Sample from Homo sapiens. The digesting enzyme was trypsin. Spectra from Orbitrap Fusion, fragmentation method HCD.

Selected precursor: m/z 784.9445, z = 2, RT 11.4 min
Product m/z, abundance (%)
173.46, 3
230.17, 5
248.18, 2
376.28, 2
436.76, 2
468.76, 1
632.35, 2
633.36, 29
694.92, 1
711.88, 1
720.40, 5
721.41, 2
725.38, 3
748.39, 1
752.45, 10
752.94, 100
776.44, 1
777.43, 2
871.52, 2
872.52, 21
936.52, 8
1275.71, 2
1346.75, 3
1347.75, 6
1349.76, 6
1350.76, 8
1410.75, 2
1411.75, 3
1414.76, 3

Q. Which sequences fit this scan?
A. (+229.16)-M(+15.99)K(+229.16)SDPC(+57.02)K(+229.16) (probable)

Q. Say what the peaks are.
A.
376.28	y1
633.36	y3
748.39	y4
936.52	b4
468.76	b4^2+
872.52	b4-CH4SO
752.94	prec-CH4SO^2+
230.17	whole tag

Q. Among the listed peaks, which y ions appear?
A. y1, y3 and y4.

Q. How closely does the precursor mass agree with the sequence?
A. The calculated m/z equals 784.9408; accordingly, the error equals +4.7 ppm.